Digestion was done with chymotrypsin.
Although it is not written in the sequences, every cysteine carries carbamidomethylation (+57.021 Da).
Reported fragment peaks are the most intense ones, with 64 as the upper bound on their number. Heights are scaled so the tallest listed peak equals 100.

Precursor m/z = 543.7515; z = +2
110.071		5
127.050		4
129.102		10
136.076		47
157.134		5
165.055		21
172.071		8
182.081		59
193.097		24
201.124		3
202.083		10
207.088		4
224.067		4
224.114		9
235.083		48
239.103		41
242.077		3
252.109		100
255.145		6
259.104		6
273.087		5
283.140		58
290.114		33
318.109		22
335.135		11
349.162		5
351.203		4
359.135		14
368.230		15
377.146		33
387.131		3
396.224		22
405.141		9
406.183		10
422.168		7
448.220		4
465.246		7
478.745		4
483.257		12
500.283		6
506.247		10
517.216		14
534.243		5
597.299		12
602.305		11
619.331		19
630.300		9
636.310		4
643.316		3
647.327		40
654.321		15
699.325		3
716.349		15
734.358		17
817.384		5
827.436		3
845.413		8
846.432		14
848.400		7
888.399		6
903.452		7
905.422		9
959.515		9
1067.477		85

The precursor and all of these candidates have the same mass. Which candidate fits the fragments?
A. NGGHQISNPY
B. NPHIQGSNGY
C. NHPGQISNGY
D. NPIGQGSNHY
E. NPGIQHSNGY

C

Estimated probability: 99%
Fragment ions: {"imm(H)": 110.071, "imm(Y)": 136.076, "internal-NG": 172.071, "y1": 182.081, "internal-IS": 201.124, "internal-SN": 202.083, "a2": 224.114, "b2-NH3": 235.083, "y2": 239.103, "b2": 252.109, "internal-SNG": 259.104, "internal-PGQ": 283.140, "y3-H2O": 335.135, "b3": 349.162, "internal-PGQI": 396.224, "b4": 406.183, "y4-H2O": 422.168, "internal-PGQIS": 483.257, "a5": 506.247, "b5-NH3": 517.216, "b5": 534.243, "internal-PGQISN": 597.299, "a6": 619.331, "b6-NH3": 630.300, "b6": 647.327, "b7-H2O": 716.349, "b7": 734.358, "y8-H2O": 817.384, "b8": 848.400, "b9-NH3": 888.399, "b9": 905.422}